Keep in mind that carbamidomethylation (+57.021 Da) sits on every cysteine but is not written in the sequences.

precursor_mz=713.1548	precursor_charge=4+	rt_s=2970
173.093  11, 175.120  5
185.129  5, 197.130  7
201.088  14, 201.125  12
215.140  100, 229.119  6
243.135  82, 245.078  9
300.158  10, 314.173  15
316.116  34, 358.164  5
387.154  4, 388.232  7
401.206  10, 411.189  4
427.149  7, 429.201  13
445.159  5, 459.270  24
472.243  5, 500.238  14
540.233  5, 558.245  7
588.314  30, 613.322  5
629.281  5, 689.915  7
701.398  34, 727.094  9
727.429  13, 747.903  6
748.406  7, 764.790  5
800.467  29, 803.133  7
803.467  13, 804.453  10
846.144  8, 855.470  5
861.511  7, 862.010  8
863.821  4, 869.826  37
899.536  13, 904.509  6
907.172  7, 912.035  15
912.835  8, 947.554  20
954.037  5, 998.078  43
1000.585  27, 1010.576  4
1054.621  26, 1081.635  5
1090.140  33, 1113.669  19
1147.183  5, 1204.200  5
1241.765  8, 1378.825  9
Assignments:
175.120 → y1+ +R
388.232 → y3+ +VN
459.270 → y4+ +A
588.314 → y5+ +E
701.398 → y6+ +L
800.467 → y7+ +V
899.536 → y8+ +V
1000.585 → y9+ +T
1113.669 → y10+ +L
1241.765 → y11+ +K
1378.825 → y12+ +H
689.915 → y12++
861.511 → y15++ +SQK
912.035 → y16++ +T
947.554 → y17++ +A
998.078 → y18++ +T
1054.621 → y19++ +L
1090.140 → y20++ +A
727.094 → y20+++
764.790 → y21+++ +I
1204.200 → y22++ +D
803.133 → y22+++
846.144 → y23+++ +E
869.826 → y24+++ +A
912.835 → y25+++ +E
243.135 → b2+ +LE
314.173 → b3+ +A
558.245 → b5+ +ED
1081.635 → y20-NH3++
540.233 → b5-H2O+
215.140 → a2+
173.093 → int. TA
185.129 → int. IA
201.088 → int. EA
201.125 → int. TV
229.119 → int. DI
245.078 → int. ED
300.158 → int. DIA
316.116 → int. AED
358.164 → int. EDI
429.201 → int. AEDI
445.159 → int. EAED
727.429 → y20+++ 13C
803.467 → y22+++ 13C
862.010 → y15++ 13C
Likeliest peptide: LEAEDIALTATSQKHKLTVVLEAVNR
Probability: 0.99
Mods: none
Chemical formula: C124H213N35O41
Error: +8.5 ppm
Bonds covered: 22 of 25
Protein match: Gamma-parvin (PARVG, Q9HBI0)
Position in protein: 90-115

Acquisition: In terms of species, the sample is from Homo sapiens. The protease used was trypsin. Fragmentation was done with HCD.